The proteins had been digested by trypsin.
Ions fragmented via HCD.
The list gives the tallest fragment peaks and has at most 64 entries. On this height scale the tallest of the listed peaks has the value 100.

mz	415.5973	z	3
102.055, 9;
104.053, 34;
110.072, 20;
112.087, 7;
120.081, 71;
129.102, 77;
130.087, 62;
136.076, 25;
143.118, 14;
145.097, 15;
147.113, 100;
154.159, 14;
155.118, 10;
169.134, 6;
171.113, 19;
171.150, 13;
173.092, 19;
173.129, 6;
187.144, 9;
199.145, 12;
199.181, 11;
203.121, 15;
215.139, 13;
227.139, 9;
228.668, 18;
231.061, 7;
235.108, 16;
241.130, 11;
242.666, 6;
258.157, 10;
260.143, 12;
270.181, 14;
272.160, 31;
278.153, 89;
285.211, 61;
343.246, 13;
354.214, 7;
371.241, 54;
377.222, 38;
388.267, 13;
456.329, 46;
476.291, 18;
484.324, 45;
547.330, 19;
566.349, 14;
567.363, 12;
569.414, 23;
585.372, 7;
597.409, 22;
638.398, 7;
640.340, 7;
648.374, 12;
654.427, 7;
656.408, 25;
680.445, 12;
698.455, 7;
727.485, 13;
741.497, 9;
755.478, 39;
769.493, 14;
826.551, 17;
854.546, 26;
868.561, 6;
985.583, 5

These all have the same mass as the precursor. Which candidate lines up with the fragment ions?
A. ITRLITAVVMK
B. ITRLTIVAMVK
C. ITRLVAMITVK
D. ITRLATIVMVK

Best fit: A
Matching the b and y ions to the spectrum gives 15 for A, 11 for B, 7 for C and 11 for D.

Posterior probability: 0.99
What each peak is: 147.11 y1, 278.15 y2, 377.22 y3, 476.29 y4, 547.33 y5, 648.37 y6, 566.35 y10++, 215.14 b2, 371.24 b3, 484.32 b4, 242.67 b4++, 597.41 b5, 698.46 b6, 769.49 b7, 868.56 b8, 129.10 y1-H2O, 130.09 y1-NH3, 260.14 y2-H2O, 354.21 b3-NH3, 680.45 b6-H2O, 187.14 a2, 343.25 a3, 456.33 a4, 569.41 a5, 741.50 a7, 143.12 int(AV-CO), 145.10 int(TA-CO), 171.11 int(AV), 171.15 int(VV-CO), 173.09 int(TA), 199.15 int(VV), 258.16 int(TR), 270.18 int(AVV), 272.16 int(TAV), 104.05 imm M, 112.09 imm R-NH3